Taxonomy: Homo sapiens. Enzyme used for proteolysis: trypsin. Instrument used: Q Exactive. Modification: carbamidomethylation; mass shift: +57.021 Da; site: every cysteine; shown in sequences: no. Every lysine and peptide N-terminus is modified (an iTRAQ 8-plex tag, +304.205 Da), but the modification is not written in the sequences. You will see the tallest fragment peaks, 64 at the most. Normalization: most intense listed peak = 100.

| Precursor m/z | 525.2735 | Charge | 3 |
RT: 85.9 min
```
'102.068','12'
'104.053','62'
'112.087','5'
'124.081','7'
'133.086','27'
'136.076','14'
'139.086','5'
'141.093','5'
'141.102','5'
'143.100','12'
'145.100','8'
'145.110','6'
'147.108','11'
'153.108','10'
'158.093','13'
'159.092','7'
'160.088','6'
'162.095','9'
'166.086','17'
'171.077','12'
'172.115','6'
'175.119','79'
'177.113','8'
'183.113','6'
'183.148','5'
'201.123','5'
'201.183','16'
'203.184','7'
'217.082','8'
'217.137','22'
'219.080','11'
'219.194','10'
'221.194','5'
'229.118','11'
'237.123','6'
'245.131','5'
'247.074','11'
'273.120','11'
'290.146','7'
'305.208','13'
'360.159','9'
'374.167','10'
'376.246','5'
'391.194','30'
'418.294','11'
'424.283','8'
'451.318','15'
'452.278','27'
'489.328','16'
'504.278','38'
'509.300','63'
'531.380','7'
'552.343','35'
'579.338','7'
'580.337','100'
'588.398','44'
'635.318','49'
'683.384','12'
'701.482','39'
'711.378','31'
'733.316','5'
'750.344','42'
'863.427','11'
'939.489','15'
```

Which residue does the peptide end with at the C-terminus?
That is arginine (R).

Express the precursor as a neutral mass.
1572.799 Da; that is (m/z − 1.00728) times 3.

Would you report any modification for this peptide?
No, none to report.

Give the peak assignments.
104.053  imm M
112.087  imm R-NH3
158.093  y1-NH3
175.119  y1
201.123  internal LD-CO
217.082  internal TD
217.137  internal ML-CO
219.080  internal DM-CO
229.118  internal LD
245.131  internal ML
247.074  internal DM
273.120  y2-NH3
290.146  y2
360.159  internal MLD
374.167  y3-NH3
391.194  y3
424.283  a1
452.278  b1
504.278  y4
509.300  b2
552.343  a3
580.337  b3
635.318  y5
683.384  a4
711.378  b4
733.316  y6-NH3
750.344  y6
863.427  y7
939.489  b6

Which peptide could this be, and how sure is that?
FGAMLDMLTDR
Estimated probability: 99%

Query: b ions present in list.
b1, b2, b3, b4 and b6.

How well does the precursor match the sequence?
The error is +2.5 ppm relative to the theoretical m/z of 525.2722.

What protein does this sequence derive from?
CDP-diacylglycerol--inositol 3-phosphatidyltransferase (CDIPT, O14735), residues 63 to 73.